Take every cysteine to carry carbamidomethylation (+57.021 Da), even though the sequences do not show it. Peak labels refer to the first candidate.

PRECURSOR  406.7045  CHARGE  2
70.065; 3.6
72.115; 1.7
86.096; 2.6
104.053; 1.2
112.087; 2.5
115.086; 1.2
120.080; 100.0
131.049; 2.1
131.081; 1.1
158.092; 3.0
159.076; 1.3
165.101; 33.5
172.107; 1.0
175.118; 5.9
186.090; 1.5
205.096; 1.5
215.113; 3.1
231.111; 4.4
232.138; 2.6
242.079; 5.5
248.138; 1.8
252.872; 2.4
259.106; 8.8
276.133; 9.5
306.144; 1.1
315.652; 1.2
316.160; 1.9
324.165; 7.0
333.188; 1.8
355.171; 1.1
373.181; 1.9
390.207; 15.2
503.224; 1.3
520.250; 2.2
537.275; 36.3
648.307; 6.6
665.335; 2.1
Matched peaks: y1 = 175.12, y2 = 232.14, y3 = 333.19, y4 = 390.21, y5 = 537.28, y6 = 665.34, b2 = 276.13, y1-17 = 158.09, y2-17 = 215.11, y3-17 = 316.16, y4-17 = 373.18, y5-17 = 520.25, y6-17 = 648.31, y6-18^2 = 324.17, b2-17 = 259.11, a2 = 248.14, internal GT-28 = 131.08, internal GT = 159.08, internal FG = 205.10, internal FGT = 306.14, imm R-17 = 112.09, imm F = 120.08
Candidate peptides:
1. FQFGTGR (confidence 99%)
Elemental formula: C37H53N11O10
Explained intensity: 77%
Cleavages seen: 6 of 6
From protein: Large ribosomal subunit protein uL29 (rpmC, A0A0K2GAK8)
Protein positions: 32-38
Taxon: Nitrospira moscoviensis
Order not fixed by the main ion series: none

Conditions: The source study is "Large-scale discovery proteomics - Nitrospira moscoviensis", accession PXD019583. The sample was sourced from Nitrospira moscoviensis. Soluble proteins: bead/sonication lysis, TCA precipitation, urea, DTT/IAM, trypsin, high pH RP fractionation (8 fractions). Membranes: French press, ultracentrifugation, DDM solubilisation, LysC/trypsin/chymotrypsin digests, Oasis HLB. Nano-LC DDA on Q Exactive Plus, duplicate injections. The enzyme used for digestion was trypsin.